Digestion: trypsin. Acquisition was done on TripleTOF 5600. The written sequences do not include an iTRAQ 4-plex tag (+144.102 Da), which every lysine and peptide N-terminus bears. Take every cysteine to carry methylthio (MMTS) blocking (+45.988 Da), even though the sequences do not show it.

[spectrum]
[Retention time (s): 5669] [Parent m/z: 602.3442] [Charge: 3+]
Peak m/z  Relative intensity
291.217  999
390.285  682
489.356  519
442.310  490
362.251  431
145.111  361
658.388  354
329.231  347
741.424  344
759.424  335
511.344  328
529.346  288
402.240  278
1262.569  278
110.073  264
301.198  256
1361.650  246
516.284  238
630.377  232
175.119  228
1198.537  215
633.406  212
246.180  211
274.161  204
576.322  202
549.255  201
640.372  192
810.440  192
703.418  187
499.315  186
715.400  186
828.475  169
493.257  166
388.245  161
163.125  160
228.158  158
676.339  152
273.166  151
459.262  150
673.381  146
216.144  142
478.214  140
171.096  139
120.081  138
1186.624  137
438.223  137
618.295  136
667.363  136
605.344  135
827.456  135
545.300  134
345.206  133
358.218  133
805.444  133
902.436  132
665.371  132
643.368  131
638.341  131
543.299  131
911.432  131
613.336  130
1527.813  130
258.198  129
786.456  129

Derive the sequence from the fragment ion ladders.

With m/z 602.3442 and charge 3+, the precursor has a neutral mass of 1804.011 Da.

y series, read from the C-terminus, starting from water plus a proton (19.018):
y1 291.217: +272.199 = K(+144.10)
y2 390.285: +99.068 = V
y3 489.356: +99.071 = V
Subtract the last y ion from the whole peptide (MH+): 1315.66 = an open gap

Reading the b ions from the N-terminus, with a proton (1.007) as the start:
b1 258.198: +257.191 = L/I with the terminal +144.10
b2 329.231: +71.033 = A
b3 442.310: +113.079 = L/I
b4 529.346: +87.036 = S
b5 658.388: +129.042 = E
b6 759.424: +101.036 = T

From b 759.424, y 489.356 and the neutral mass: 557.25 = an open gap

These steps get as far as LALSET(557.25 Da)VVK, leaving the gaps open. L stands for leucine or isoleucine, which have the same mass.

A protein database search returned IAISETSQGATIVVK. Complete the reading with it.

- SQGATI: calculated 557.281, observed 557.25
The whole peptide comes to 1804.055 Da, against 1804.011 measured.

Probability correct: 0.90
Explained peaks:
291.217: y_1
390.285: y_2
489.356: y_3
258.198: b_1
329.231: b_2
442.310: b_3
529.346: b_4
658.388: b_5
759.424: b_6
673.381: y_12-H2O²⁺
511.344: b_4-H2O
640.372: b_5-H2O
741.424: b_6-H2O
1186.624: b_11-NH3
145.111: intact tag